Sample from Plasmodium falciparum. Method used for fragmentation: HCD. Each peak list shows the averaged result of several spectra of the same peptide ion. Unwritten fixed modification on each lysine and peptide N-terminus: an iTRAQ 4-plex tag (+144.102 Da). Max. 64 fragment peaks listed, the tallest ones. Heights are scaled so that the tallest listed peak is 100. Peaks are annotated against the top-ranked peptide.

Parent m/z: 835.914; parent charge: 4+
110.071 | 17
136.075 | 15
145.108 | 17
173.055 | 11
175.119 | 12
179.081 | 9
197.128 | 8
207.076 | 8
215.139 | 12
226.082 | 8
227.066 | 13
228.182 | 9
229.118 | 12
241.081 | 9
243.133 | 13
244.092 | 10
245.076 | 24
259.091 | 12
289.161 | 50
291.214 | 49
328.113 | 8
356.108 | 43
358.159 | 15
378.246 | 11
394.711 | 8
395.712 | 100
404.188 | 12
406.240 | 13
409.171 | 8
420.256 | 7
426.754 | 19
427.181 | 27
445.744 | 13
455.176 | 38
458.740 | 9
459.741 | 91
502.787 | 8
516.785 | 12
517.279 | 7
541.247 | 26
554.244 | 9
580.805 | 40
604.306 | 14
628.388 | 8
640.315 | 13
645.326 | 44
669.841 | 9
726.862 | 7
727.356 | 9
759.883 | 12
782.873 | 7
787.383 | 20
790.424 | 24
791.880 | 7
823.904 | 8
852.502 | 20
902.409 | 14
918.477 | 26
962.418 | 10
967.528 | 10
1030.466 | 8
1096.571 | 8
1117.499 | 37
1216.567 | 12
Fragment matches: y2+ 406.24, y5+ 852.50, y5++ 426.75, y6+ 967.53, y7+ 1096.57, y9++ 669.84, y10++ 726.86, b4+ 790.42, b4++ 395.71, b5+ 918.48, b5++ 459.74, b7++ 580.81, b8++ 645.33, b11++ 823.90, y8-NH3++ 604.31, y11-NH3++ 782.87, int(EID) 358.16, int(KED) 517.28, intact tag 145.11, y10++ isotope 727.36
Interpretation: EKEDQIEEIDELENNQEDSSKKD
Reliability: 99%
Chemical formula: C127[13C]12H226N34[15N]4O56; Theoretical neutral mass: 3339.6289 Da